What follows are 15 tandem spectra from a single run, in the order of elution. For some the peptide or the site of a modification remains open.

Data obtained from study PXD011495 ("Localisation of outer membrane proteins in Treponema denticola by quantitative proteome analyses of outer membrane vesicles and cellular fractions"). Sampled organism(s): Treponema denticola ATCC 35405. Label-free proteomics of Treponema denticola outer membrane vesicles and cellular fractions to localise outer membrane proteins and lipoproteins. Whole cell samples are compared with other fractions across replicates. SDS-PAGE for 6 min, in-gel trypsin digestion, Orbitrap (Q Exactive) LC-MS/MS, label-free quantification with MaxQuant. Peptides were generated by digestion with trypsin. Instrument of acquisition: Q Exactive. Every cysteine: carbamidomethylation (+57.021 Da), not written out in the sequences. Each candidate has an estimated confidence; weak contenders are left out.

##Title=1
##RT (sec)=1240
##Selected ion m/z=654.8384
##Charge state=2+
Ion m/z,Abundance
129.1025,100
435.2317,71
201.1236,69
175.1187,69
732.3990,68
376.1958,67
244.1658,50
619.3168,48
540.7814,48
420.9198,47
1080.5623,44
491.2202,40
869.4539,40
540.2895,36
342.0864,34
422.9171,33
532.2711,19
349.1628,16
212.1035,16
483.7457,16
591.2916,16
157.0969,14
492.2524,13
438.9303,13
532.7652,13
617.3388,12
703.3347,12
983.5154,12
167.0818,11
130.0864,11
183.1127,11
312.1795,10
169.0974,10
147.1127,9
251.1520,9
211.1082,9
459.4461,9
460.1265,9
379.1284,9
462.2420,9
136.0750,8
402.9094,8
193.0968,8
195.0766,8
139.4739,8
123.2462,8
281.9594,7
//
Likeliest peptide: EVPNHLKDSNR
Chance of being right: 0.99
PTMs: none; Precursor error: +3.1 ppm; Bonds covered: 8 of 10; Species: Treponema denticola; Order not shown by the fragments: E1-V2, S9-N10
Fragment assignments:
y1	175.12
y3	376.20
y4	491.22
y5	619.32
y6	732.40
y7	869.45
y7^2	435.23
y8	983.52
y8^2	492.25
y9	1080.56
y9^2	540.78
y8-17^2	483.75
y9-17^2	532.27
b2-18	211.11
a2	201.12
internal PN	212.10
internal HL	251.15
internal PNH	349.16
internal PNHL	462.24

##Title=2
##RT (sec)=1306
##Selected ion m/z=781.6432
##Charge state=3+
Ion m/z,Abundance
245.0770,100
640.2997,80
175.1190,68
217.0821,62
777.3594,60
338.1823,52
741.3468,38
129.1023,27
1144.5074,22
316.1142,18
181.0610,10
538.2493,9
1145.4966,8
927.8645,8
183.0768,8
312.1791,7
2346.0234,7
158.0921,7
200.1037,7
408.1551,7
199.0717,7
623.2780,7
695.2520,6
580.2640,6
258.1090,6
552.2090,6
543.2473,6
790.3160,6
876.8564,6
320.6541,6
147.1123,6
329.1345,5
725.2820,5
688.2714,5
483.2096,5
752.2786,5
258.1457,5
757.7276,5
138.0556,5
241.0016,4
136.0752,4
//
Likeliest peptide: unidentified

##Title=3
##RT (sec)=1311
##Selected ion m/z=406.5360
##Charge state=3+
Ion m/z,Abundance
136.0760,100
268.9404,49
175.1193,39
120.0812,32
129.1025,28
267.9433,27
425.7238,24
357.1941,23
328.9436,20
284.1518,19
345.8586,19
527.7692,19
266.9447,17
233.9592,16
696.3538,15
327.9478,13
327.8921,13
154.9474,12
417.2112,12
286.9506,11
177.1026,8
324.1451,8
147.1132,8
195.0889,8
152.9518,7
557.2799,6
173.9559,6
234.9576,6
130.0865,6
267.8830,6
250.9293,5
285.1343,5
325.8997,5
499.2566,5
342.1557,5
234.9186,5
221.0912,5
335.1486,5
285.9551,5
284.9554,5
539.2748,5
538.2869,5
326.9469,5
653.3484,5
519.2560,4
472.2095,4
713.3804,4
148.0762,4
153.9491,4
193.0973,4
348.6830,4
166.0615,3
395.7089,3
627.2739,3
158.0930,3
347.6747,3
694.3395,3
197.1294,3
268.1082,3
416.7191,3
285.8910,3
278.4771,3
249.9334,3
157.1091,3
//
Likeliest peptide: unassigned

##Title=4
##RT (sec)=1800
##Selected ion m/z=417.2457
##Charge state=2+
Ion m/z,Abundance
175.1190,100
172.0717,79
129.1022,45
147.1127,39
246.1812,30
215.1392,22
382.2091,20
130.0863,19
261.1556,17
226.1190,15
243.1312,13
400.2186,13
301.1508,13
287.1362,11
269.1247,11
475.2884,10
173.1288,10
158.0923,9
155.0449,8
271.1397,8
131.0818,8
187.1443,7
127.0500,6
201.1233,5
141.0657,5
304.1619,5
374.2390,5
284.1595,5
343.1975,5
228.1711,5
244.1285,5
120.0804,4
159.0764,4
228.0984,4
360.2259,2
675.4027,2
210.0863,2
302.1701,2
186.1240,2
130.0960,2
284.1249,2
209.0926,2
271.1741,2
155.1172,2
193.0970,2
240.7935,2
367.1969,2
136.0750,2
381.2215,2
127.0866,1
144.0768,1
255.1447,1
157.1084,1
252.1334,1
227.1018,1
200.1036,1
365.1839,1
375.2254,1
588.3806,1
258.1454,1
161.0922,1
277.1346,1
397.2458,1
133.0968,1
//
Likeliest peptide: no reliable match

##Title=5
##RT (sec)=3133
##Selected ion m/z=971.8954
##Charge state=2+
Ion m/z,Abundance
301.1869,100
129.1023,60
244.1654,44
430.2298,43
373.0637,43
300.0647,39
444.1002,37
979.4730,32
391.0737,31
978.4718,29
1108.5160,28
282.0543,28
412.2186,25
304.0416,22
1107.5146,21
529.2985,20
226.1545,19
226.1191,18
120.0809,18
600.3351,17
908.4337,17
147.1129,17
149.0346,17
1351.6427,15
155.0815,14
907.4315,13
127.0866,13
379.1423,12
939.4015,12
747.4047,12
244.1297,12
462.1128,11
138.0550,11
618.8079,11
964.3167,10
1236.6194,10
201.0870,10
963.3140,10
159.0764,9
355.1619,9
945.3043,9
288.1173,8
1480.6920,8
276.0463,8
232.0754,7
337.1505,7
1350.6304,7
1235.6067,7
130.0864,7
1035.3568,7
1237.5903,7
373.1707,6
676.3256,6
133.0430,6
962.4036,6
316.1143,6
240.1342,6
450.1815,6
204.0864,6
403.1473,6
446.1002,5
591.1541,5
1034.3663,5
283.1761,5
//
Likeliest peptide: unidentified

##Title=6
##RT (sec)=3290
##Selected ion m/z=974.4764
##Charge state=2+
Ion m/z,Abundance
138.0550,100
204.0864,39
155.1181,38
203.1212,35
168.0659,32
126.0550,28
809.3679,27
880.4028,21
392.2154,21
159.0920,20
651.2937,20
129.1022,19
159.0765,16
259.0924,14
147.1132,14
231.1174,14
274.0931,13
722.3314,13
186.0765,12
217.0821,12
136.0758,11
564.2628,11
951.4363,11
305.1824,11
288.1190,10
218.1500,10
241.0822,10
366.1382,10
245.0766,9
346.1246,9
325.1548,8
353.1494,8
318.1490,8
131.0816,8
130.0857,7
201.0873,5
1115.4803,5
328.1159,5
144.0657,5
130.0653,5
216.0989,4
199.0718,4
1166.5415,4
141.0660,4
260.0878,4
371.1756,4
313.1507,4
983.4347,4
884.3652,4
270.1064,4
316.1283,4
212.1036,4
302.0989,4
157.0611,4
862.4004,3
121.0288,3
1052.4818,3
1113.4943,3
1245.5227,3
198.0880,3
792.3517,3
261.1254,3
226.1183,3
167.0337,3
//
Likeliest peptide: no peptide assigned

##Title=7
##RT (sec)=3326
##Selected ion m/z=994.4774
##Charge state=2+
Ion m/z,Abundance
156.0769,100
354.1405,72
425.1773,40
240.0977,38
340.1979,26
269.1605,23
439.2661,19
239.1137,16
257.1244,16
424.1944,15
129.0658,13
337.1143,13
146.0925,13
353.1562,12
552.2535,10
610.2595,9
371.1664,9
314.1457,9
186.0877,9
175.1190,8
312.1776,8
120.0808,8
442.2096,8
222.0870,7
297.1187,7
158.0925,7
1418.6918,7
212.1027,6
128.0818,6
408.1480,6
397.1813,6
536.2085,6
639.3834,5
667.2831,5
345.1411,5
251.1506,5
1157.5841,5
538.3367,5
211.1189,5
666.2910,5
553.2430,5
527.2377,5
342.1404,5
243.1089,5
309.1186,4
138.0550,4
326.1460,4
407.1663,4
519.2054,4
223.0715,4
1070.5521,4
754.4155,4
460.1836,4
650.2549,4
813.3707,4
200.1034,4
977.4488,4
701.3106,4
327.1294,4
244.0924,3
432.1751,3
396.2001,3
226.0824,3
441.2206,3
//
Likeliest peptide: not identified

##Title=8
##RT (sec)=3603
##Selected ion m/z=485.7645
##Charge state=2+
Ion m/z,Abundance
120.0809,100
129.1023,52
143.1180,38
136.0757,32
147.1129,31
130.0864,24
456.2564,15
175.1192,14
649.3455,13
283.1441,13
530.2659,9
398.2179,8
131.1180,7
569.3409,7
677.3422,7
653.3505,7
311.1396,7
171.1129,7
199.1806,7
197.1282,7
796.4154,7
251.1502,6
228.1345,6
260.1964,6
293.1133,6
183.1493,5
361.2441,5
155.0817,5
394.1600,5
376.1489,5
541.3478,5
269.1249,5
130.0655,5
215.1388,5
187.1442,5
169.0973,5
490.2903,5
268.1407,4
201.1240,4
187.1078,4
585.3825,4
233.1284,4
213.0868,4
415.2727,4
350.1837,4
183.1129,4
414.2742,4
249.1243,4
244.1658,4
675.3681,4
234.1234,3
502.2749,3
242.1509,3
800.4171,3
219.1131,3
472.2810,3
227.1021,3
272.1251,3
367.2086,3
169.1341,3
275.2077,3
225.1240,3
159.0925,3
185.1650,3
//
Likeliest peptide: GLFYETIK
Chance of being right: 0.90
PTMs: none; Precursor error: -2.8 ppm; Bonds covered: 6 of 7; Species: Treponema denticola; Order not shown by the fragments: G1-L2
Fragment assignments:
y1	147.11
y2	260.20
y3	361.24
y4	490.29
y5	653.35
y6	800.42
b2	171.11
y1-18	129.10
y1-17	130.09
y4-18	472.28
a2	143.12
internal TI-28	187.14
internal TI-18	197.13
internal TI	215.14
internal FY-28	283.14
internal YE	293.11
internal FY	311.14
internal YET-18	376.15
internal YET	394.16
imm(F)	120.08
imm(Y)	136.08

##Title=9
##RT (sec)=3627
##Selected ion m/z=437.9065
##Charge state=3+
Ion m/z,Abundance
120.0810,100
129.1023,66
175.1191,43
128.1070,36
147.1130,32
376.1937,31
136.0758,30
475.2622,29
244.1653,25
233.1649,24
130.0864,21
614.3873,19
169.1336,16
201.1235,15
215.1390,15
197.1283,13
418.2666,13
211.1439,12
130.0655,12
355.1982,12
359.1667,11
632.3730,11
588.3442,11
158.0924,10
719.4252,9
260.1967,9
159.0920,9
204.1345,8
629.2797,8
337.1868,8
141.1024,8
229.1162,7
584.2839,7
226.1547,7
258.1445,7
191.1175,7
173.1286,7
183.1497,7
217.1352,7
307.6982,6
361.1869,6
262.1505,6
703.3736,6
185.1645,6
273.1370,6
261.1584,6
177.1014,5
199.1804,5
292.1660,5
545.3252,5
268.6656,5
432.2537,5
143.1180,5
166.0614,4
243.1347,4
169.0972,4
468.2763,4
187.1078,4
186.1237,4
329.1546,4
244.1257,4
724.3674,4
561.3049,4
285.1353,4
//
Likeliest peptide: YKGFIDLVNSR
Chance of being right: 0.95
PTMs: none; Precursor error: -0.5 ppm; Bonds covered: 7 of 10; Species: Treponema denticola; Order not shown by the fragments: Y1-K2, G3-I5
Fragment assignments:
y1	175.12
y2	262.15
y3	376.19
y4	475.26
y5	588.34
y6	703.37
b2	292.17
b6	724.37
y1-17	158.09
y3-17	359.17
imm(F)	120.08
imm(Y)	136.08

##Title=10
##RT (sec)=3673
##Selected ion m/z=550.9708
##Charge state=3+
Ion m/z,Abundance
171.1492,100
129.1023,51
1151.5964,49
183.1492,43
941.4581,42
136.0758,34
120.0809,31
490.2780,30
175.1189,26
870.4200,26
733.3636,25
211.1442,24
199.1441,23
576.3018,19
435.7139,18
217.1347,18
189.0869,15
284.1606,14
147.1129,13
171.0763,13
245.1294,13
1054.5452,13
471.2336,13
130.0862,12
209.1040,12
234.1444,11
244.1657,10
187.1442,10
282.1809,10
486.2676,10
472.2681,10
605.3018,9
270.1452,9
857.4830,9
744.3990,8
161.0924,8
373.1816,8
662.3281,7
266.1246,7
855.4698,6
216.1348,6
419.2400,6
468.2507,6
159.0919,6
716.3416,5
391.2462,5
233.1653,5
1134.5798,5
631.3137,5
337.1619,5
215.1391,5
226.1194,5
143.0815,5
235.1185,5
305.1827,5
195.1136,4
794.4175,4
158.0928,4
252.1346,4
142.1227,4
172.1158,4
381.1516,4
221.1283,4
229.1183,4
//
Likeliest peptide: no reliable match

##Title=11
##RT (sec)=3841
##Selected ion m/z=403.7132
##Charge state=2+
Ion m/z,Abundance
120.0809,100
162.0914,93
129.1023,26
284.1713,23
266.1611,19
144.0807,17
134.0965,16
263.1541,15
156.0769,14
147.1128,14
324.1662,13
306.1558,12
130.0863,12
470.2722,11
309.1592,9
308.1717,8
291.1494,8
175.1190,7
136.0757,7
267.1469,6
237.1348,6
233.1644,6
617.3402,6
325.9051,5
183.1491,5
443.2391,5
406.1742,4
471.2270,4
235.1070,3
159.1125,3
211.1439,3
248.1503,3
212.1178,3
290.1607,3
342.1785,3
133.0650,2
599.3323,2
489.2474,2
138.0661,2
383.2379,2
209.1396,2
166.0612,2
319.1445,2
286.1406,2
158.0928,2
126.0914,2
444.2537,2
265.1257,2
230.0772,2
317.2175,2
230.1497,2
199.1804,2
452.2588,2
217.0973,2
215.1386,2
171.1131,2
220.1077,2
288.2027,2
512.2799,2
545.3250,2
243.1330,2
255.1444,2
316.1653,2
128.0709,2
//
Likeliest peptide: unidentified

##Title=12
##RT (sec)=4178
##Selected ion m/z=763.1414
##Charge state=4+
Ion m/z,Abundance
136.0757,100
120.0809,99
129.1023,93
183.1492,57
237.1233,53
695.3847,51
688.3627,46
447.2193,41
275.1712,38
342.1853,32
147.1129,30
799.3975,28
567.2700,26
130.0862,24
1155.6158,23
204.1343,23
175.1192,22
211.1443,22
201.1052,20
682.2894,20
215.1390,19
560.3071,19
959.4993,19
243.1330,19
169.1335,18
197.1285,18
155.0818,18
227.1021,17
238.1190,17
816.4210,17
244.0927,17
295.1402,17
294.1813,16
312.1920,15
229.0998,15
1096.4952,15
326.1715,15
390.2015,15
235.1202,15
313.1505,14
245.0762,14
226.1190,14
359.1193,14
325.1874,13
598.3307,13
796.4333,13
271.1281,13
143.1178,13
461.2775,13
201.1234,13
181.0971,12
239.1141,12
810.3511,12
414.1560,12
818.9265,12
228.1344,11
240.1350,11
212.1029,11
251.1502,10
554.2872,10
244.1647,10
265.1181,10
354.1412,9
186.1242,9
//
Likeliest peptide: not identified

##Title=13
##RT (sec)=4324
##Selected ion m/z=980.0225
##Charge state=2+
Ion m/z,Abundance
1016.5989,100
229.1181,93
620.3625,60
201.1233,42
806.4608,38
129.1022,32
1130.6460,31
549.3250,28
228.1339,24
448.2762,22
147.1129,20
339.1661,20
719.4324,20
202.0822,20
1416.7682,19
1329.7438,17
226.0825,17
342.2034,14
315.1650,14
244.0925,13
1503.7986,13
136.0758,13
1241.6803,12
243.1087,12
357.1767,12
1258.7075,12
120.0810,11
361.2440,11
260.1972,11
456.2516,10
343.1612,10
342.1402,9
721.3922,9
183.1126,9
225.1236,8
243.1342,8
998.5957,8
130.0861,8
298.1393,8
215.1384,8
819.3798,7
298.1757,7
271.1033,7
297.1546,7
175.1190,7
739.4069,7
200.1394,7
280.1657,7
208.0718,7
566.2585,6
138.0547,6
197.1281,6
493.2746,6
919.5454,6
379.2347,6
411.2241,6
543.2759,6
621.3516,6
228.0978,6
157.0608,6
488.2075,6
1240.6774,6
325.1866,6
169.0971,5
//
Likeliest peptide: no reliable match

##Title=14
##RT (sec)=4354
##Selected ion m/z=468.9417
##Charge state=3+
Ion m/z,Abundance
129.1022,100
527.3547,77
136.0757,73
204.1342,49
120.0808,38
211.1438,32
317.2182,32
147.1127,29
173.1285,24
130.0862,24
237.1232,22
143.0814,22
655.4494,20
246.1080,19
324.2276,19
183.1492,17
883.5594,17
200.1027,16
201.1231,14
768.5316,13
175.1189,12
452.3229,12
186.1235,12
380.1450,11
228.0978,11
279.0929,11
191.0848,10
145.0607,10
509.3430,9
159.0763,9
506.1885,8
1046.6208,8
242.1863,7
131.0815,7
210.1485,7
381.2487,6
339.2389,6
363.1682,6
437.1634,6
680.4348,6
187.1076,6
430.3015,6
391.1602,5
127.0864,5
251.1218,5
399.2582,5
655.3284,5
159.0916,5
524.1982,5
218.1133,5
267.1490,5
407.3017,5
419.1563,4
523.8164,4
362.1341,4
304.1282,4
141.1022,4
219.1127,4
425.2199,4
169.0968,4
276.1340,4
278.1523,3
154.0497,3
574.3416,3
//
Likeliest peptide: no peptide assigned

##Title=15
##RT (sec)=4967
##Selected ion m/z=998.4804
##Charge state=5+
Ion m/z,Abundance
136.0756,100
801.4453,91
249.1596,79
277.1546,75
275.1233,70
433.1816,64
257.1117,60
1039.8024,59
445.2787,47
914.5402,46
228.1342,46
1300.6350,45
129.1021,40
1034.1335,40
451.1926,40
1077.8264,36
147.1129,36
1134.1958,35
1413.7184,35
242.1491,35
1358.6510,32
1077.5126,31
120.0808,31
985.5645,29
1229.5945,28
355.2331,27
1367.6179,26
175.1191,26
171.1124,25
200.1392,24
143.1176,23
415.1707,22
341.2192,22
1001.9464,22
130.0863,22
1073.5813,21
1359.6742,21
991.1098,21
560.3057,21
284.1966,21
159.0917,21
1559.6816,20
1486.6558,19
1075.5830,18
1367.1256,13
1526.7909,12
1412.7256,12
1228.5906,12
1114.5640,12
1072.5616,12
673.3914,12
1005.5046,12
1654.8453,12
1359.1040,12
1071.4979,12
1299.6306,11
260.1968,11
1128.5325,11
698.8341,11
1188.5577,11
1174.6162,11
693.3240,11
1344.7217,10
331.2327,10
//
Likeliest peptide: unknown